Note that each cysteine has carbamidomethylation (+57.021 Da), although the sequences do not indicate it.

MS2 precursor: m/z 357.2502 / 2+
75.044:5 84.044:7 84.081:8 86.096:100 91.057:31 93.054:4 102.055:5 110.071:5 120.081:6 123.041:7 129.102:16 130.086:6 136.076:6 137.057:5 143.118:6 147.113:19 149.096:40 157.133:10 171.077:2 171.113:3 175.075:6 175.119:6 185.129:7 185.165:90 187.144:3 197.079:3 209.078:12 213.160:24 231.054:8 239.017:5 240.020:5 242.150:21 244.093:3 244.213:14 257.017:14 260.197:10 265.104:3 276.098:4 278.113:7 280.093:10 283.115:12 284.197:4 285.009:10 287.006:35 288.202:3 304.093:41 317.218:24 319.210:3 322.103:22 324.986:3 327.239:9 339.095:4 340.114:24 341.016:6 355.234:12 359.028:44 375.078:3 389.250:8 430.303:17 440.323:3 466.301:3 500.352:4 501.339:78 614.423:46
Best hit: VLAIGLK (98%)
PTMs: none
Theoretical neutral mass: 712.4847 Da
Error: +1.6 ppm
Intensity explained: 52%
Cleavages seen: 6 of 6
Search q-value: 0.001
Measured neutral mass: 712.486 Da
Peak identities: 147.113 = y1; 260.197 = y2; 317.218 = y3; 430.303 = y4; 501.339 = y5; 614.423 = y6; 213.160 = b2; 284.197 = b3; 129.102 = y1-H2O; 130.086 = y1-NH3; 185.165 = a2; 143.118 = internal-IG-CO; 157.133 = internal-LA-CO; 171.113 = internal-IG; 185.129 = internal-LA; 242.150 = internal-AIG; 355.234 = internal-LAIG; 84.081 = K-NH3 immonium; 86.096 = L/I immonium

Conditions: The origin of the sample is Entamoeba histolytica HM-1:IMSS. Sample details: strain: HM-1:IMSS; material: trophozoites; genotype: HA-EhRacM overexpression; treatment: DSP crosslinking; medium: BIS medium; extract: anti-HA co-immunoprecipitation eluate. The digestion used trypsin. The instrument in this experiment was Orbitrap Fusion Lumos.